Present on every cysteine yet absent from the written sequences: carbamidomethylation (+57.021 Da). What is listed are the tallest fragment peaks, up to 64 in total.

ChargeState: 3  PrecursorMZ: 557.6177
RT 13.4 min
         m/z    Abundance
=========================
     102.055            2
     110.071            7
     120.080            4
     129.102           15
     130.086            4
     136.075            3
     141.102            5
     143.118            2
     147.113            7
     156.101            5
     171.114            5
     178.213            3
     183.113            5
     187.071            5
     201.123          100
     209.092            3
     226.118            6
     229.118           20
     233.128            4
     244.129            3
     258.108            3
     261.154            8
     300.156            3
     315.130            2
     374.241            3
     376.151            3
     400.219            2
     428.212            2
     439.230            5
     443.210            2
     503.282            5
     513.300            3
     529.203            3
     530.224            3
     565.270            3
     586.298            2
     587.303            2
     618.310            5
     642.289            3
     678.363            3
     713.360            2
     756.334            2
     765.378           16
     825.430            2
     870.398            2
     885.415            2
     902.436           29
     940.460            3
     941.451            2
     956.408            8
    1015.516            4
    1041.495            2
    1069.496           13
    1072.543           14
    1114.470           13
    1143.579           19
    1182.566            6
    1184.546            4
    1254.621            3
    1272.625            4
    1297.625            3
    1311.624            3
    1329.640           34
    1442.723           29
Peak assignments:
147.113	y(1) +K
261.154	y(2) +N
374.241	y(3) +L
503.282	y(4) +E
618.310	y(5) +D
765.378	y(6) +F
902.436	y(7) +H
1015.516	y(8) +L
1072.543	y(9) +G
1143.579	y(10) +A
1272.625	y(11) +E
1329.640	y(12) +G
1442.723	y(13) +L
229.118	b(2) +DI
129.102	y(1)-H2O
130.086	y(1)-NH3
244.129	y(2)-NH3
885.415	y(7)-NH3
443.210	y(7)-NH3++
1254.621	y(11)-H2O
1311.624	y(12)-H2O
713.360	y(13)-NH3++
201.123	a(2)
143.118	int(LG-CO)
171.114	int(LG)
187.071	int(GE)
258.108	int(GEA)
300.156	int(LGE)
315.130	int(GEAG)
529.203	int(HFDE)
102.055	E immonium
110.071	H immonium
120.080	F immonium
Possible identities:
1) DILGEAGLHFDELNK - 99%
Modifications: none | Molecular formula: C74H115N19O25 | Calculated monoisotopic mass: 1669.8312 Da | Precursor error: +0.1 ppm | Explained intensity: 75%

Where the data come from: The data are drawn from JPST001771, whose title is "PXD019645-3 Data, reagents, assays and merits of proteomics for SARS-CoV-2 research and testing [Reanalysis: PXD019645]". The digest was prepared with trypsin. Run on Orbitrap Fusion Lumos.